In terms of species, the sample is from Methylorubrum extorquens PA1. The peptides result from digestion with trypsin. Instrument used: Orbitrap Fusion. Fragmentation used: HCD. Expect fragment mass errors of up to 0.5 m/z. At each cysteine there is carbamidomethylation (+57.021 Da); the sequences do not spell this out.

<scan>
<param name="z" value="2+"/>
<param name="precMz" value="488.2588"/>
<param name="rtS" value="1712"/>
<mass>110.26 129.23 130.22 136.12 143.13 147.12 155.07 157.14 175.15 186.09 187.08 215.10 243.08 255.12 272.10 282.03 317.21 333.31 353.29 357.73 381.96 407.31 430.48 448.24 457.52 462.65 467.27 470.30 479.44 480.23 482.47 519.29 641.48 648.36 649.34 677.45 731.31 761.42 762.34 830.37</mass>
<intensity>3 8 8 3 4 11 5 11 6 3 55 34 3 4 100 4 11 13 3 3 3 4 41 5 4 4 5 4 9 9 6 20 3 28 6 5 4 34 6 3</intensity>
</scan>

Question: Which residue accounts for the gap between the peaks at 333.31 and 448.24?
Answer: The peaks are 114.93 apart, matching aspartate (D) with residue mass 115.03.

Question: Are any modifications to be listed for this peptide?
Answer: No, there is none to report.

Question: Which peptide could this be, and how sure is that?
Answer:
  TLIEADASR (0.99)

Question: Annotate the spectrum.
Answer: [(175.15, "y1"), (333.31, "y3"), (448.24, "y4"), (519.29, "y5"), (648.36, "y6"), (761.42, "y7"), (215.10, "b2"), (157.14, "y1-H2O"), (187.08, "a2"), (479.44, "precursor-H2O 2+"), (480.23, "precursor-NH3 2+"), (649.34, "y6 13C"), (762.34, "y7 13C")]

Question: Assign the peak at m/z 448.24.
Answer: The ion y4 gives the peak at m/z 448.24; it corresponds to the last 4 residues (DASR), charge 1+.

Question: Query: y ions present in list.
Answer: y1, y3, y4, y5, y6 and y7.